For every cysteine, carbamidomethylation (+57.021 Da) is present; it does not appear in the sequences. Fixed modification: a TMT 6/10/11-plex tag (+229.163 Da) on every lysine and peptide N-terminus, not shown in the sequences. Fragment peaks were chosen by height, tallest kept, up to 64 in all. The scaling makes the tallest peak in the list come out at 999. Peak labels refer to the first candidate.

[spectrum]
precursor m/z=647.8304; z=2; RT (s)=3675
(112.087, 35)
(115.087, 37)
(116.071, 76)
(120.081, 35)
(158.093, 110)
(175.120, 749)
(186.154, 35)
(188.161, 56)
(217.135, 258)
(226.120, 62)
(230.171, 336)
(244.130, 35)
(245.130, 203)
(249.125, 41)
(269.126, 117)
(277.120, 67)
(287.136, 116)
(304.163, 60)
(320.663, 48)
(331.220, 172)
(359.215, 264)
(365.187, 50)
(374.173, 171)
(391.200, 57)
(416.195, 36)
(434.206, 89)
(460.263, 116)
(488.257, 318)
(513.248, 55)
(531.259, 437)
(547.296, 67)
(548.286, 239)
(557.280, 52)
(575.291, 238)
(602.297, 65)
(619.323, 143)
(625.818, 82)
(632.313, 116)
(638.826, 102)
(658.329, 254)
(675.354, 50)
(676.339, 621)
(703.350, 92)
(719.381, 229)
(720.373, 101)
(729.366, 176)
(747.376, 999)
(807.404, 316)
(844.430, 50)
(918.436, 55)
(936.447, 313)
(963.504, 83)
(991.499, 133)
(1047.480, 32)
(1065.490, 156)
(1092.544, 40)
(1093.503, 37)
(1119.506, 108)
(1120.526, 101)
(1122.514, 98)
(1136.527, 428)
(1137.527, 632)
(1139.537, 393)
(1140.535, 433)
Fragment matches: 175.12 -> y(1), 304.16 -> y(2), 548.29 -> y(4), 619.32 -> y(5), 720.37 -> y(6), 807.40 -> y(7), 936.45 -> y(8), 359.22 -> b(1), 488.26 -> b(2), 575.29 -> b(3), 676.34 -> b(4), 747.38 -> b(5), 844.43 -> b(6), 991.50 -> b(7), 158.09 -> y(1)-NH3, 287.14 -> y(2)-NH3, 434.21 -> y(3)-NH3, 531.26 -> y(4)-NH3, 602.30 -> y(5)-NH3, 703.35 -> y(6)-NH3, 918.44 -> y(8)-H2O, 557.28 -> b(3)-H2O, 658.33 -> b(4)-H2O, 729.37 -> b(5)-H2O, 331.22 -> a(1), 460.26 -> a(2), 547.30 -> a(3), 719.38 -> a(5), 963.50 -> a(7), 638.83 -> parent-H2O++, 217.14 -> int(PF-CO), 245.13 -> int(PF), 249.13 -> int(FE-CO), 277.12 -> int(FE), 374.17 -> int(PFE), 112.09 -> R-NH3 immonium, 120.08 -> F immonium, 230.17 -> intact tag
Proposed sequence: EESTAPFER (0.99)
Formula: C53[13C]4H88N13[15N]O20 | Monoisotopic mass: 1293.6404 Da | Mass error: +4.5 ppm | Share of listed intensity explained: 70% | Bond coverage: 8 of 8 | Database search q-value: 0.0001 | Source protein: Anaerobic ribonucleoside-triphosphate reductase (Dhaf_0351, B8G1P5) | Position in protein: 738-746 | Protein's organism: Desulfitobacterium hafniense

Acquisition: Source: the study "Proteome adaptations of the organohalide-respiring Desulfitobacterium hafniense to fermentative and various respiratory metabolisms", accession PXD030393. The sample was taken from Desulfitobacterium hafniense DCB-2. Sample conditions: strain: DCB-2; material: cells; extract: OFF-Gel peptide fraction; fraction: 01. Digest: trypsin. MS/MS on Orbitrap Fusion Lumos, fragmentation by HCD.